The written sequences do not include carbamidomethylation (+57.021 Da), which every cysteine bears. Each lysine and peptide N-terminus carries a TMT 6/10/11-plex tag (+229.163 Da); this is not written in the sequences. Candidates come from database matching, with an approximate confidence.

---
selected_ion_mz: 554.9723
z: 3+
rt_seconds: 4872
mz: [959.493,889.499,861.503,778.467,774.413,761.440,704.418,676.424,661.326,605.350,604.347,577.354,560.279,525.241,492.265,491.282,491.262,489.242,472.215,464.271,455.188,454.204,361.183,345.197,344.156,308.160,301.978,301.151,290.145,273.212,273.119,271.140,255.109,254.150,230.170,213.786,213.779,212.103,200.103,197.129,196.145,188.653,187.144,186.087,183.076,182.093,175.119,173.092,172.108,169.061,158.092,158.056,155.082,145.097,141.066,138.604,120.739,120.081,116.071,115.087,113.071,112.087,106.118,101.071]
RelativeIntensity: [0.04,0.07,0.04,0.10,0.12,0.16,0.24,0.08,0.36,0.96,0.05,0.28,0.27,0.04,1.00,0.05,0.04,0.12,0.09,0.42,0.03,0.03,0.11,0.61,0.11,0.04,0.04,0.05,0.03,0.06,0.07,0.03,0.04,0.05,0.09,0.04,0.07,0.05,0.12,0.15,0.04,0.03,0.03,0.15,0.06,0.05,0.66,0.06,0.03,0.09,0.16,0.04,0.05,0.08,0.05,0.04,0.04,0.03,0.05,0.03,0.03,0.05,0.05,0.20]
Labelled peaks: 175.12 [y1]; 290.15 [y2]; 361.18 [y3]; 489.24 [y4]; 560.28 [y5]; 661.33 [y6]; 774.41 [y7]; 959.49 [y9]; 345.20 [b1]; 492.27 [b2]; 605.35 [b3]; 704.42 [b4]; 761.44 [b5]; 889.50 [b6]; 158.09 [y1-NH3]; 273.12 [y2-NH3]; 344.16 [y3-NH3]; 472.22 [y4-NH3]; 464.27 [a2]; 577.35 [a3]; 676.42 [a4]; 861.50 [a6]; 145.10 [internal TA-CO]; 155.08 [internal TA-H2O]; 172.11 [internal AQ-CO]; 173.09 [internal TA]; 186.09 [internal GQ]; 200.10 [internal AQ]; 271.14 [internal AQA]; 301.15 [internal TAQ]; 101.07 [imm Q]; 112.09 [imm R-NH3]; 120.08 [imm F]; 230.17 [tag ion]
Likeliest peptide: DFLVGQLTAQADR
P(correct): 0.99
Mods: only the fixed ones | Chemical formula: C70[13C]4H120N19[15N]O23 | Calculated mass: 1661.8940 Da | Error: +0.7 ppm | Explained intensity: 82% | Species: Drosophila melanogaster | Observed mass: 1661.895 Da

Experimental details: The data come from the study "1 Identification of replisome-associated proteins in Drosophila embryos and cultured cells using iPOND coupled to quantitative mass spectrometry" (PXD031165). Origin (species): Drosophila melanogaster. Sample conditions: material: whole embryos; time: 3-5 h after egg laying (post-MZT); extract: iPOND streptavidin pull-down of EdU-labelled nascent chromatin; multiplexed conditions: EdU pulse and thymidine chase replicates. The protease here was trypsin. Fragmentation was carried out by HCD.